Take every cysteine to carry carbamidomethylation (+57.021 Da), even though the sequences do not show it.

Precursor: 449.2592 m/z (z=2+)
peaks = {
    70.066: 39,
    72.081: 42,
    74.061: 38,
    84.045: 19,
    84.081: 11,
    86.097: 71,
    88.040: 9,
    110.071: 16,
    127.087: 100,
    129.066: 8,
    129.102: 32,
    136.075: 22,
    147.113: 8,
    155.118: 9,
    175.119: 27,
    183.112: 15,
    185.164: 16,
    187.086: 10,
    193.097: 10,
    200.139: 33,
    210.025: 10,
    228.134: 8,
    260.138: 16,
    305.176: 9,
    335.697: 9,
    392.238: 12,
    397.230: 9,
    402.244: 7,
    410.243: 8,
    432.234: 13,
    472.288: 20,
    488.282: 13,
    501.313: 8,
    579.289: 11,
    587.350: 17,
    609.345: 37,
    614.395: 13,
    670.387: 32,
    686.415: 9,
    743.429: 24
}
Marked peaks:
y1 +R: 175.119
y4 +EAL: 488.282
y5 +V: 587.350
y6 +V: 686.415
y7^2 +P: 392.238
b4: 410.243
immonium P: 70.066
immonium V: 72.081
immonium E-H2O: 84.045
immonium L/I: 86.097
Putative peptide: NPVVEALR (90%)
Mods: none | Formula: C39H68N12O12 | Theoretical neutral mass: 896.5080 Da | Precursor mass error: -4.6 ppm | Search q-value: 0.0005 | Species: Amycolatopsis mediterranei | Precursor neutral mass: 896.504 Da | Residues whose order the peaks leave open: E5-L7

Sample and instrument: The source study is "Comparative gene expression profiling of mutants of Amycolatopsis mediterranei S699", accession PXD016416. The specimen is from Amycolatopsis mediterranei S699. The sample: material: cells. Enzyme used for proteolysis: trypsin. Acquisition instrument: Q Exactive.